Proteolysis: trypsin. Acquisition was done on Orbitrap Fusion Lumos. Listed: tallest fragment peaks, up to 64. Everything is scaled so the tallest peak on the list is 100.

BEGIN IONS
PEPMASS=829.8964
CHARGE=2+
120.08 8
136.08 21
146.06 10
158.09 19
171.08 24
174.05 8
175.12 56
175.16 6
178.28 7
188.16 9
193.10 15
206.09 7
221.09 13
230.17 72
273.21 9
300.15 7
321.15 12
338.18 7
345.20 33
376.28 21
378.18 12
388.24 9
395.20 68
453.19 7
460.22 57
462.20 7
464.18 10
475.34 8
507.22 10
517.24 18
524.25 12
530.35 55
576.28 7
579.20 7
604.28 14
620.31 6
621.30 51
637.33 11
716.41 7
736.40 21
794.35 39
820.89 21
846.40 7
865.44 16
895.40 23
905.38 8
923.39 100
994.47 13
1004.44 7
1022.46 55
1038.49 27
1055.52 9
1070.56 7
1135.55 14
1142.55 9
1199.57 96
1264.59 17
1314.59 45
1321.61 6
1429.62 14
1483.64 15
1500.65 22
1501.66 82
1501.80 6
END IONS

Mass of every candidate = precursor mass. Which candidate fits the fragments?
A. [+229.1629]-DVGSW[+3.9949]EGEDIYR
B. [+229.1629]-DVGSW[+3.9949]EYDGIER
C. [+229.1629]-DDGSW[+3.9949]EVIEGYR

(C)
Matched b and y ions by option: 5 for A, 3 for B and 21 for C.

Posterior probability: 0.90
Peaks accounted for:
| m/z | ion |
|---|---|
| 175.12 | y_1 |
| 338.18 | y_2 |
| 395.20 | y_3 |
| 524.25 | y_4 |
| 637.33 | y_5 |
| 736.40 | y_6 |
| 865.44 | y_7 |
| 1055.52 | y_8 |
| 1142.55 | y_9 |
| 1199.57 | y_10 |
| 1314.59 | y_11 |
| 345.20 | b_1 |
| 460.22 | b_2 |
| 517.24 | b_3 |
| 604.28 | b_4 |
| 794.35 | b_5 |
| 923.39 | b_6 |
| 1022.46 | b_7 |
| 1135.55 | b_8 |
| 1264.59 | b_9 |
| 1321.61 | b_10 |
| 158.09 | y_1-NH3 |
| 321.15 | y_2-NH3 |
| 378.18 | y_3-NH3 |
| 507.22 | y_4-NH3 |
| 620.31 | y_5-NH3 |
| 1038.49 | y_8-NH3 |
| 905.38 | b_6-H2O |
| 1004.44 | b_7-H2O |
| 576.28 | a_4 |
| 895.40 | a_6 |
| 994.47 | a_7 |
| 820.89 | p-H2O^2 |
| 193.10 | internal GY-CO |
| 221.09 | internal GY |
| 300.15 | internal IEG |
| 464.18 | internal GSW[+3.9949]E |
| 136.08 | imm Y |
| 230.17 | cleaved tag |